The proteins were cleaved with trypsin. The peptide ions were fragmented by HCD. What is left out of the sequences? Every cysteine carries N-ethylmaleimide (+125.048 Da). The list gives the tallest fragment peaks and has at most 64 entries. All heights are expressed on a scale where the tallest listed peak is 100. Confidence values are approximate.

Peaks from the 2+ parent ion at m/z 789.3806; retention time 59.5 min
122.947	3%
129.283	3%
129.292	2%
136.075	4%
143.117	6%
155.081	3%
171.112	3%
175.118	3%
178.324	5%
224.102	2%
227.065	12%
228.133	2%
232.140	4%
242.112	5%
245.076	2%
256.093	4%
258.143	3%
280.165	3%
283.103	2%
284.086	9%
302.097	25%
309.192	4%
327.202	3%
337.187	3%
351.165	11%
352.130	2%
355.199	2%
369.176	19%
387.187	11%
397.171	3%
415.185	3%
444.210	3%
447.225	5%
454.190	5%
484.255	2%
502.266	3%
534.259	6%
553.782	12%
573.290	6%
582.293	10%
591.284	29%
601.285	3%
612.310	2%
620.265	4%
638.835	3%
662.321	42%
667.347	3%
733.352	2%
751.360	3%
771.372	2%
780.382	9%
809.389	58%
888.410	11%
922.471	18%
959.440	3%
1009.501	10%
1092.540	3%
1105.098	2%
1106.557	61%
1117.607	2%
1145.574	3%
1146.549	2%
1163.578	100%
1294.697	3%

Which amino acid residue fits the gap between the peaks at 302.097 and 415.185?
The gap amounts to 113.088; the matching residue is leucine or isoleucine (L/I) at residue mass 113.084.

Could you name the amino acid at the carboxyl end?
R (arginine).

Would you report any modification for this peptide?
No reportable modification.

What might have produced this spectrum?
EDGIGPSLFAGSSQGR
Chance of being right: 0.99

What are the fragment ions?
| m/z | ion |
|---|---|
| 143.12 | internal GI-CO |
| 155.08 | internal GP |
| 171.11 | internal GI |
| 175.12 | y1 |
| 224.10 | internal GPS-H2O |
| 227.07 | b2-H2O |
| 228.13 | internal GIG |
| 232.14 | y2 |
| 242.11 | internal GPS |
| 245.08 | b2 |
| 284.09 | b3-H2O |
| 302.10 | b3 |
| 355.20 | internal IGPS |
| 387.19 | a4 |
| 397.17 | b4-H2O |
| 415.19 | b4 |
| 447.23 | y4 |
| 454.19 | b5-H2O |
| 534.26 | y5 |
| 553.78 | y11^2+ |
| 573.29 | y12-H2O^2+ |
| 582.29 | y12^2+ |
| 591.28 | y6 |
| 638.84 | y13^2+ |
| 662.32 | y7 |
| 667.35 | y14^2+ |
| 751.36 | b8-H2O |
| 780.38 | precursor-H2O^2+ |
| 809.39 | y8 |
| 922.47 | y9 |
| 1009.50 | y10 |
| 1106.56 | y11 |
| 1145.57 | y12-H2O |
| 1146.55 | y12-NH3 |
| 1163.58 | y12 |

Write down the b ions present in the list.
b2, b3 and b4.